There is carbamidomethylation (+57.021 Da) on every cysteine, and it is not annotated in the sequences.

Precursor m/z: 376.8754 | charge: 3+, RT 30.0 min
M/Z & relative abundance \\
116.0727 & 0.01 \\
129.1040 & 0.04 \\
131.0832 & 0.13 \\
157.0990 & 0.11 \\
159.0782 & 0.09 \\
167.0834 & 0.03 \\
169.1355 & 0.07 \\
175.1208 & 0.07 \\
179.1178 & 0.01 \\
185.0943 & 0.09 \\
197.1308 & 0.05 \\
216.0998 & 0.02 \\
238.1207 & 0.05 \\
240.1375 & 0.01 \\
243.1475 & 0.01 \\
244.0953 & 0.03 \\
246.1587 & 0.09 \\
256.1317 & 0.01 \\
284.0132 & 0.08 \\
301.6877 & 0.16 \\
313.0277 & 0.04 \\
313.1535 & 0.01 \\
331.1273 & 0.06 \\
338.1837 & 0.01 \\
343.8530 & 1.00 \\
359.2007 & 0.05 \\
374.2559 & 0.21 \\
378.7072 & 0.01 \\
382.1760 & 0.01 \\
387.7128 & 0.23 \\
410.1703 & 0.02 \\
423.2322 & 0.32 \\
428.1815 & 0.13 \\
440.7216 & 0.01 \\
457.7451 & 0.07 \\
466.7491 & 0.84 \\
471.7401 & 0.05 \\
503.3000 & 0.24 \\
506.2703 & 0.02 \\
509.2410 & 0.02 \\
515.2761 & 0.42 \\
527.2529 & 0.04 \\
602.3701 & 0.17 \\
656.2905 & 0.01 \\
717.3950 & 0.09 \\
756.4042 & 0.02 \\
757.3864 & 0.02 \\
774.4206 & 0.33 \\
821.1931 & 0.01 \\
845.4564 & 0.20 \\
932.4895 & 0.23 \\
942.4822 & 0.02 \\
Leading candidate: VPSAGDVEKAR
Confidence: 99%
Alternatives: none close
Molecular formula: C47H81N15O17; Matched intensity: 95%; Organism: Homo sapiens; Order not fixed by the main ion series: none
Peaks accounted for:
131.08  internal-SA-CO
157.10  internal-PS-CO
159.08  internal-SA
167.08  internal-PS-H2O
169.14  a(2)
175.12  y(1)
179.12  b(2)-H2O
185.09  internal-PS
197.13  b(2)
216.10  internal-SAG
238.12  internal-PSA-H2O
243.15  y(4)-H2O++
244.10  internal-AGD
246.16  y(2)
256.13  internal-PSA
301.69  y(5)++
313.15  internal-PSAG
331.13  internal-SAGD
343.85  y(10)+++
359.20  y(6)++
374.26  y(3)
378.71  y(7)-H2O++
387.71  y(7)++
423.23  y(8)++
428.18  internal-PSAGD
457.75  y(9)-H2O++
466.75  y(9)++
503.30  y(4)
506.27  y(10)-H2O++
509.24  b(6)-H2O
515.28  y(10)++
527.25  b(6)
602.37  y(5)
717.40  y(6)
756.40  y(7)-H2O
757.39  y(7)-NH3
774.42  y(7)
845.46  y(8)
932.49  y(9)

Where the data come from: Species of origin: Homo sapiens. Proteins were proteolysed with trypsin. Frag. method: HCD.